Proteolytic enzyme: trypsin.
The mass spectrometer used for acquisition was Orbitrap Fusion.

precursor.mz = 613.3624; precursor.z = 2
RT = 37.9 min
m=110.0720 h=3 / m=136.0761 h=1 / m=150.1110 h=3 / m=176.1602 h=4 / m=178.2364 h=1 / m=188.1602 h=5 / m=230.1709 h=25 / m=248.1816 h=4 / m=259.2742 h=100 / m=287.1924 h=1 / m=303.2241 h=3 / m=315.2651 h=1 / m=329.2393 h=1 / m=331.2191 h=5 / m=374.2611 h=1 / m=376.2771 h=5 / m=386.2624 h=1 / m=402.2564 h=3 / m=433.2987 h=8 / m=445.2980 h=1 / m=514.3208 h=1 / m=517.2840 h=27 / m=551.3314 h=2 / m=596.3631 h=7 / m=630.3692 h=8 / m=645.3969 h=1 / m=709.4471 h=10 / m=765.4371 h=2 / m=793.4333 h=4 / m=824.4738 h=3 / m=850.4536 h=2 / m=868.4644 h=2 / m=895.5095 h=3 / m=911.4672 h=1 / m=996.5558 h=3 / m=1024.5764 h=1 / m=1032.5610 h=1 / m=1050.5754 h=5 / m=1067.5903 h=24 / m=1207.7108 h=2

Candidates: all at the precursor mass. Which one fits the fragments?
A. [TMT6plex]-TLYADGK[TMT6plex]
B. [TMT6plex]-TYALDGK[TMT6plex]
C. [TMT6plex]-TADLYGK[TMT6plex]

C; [TMT6plex]-TADLYGK[TMT6plex].

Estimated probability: 99%
Peak assignments: 136.0761 = Imm-Y; 230.1709 = intact tag; 303.2241 = a1; 331.2191 = b1; 374.2611 = a2; 376.2771 = y1; 402.2564 = b2; 433.2987 = y2; 517.2840 = b3; 596.3631 = y3; 630.3692 = b4; 709.4471 = y4; 765.4371 = a5; 793.4333 = b5; 824.4738 = y5; 850.4536 = b6; 895.5095 = y6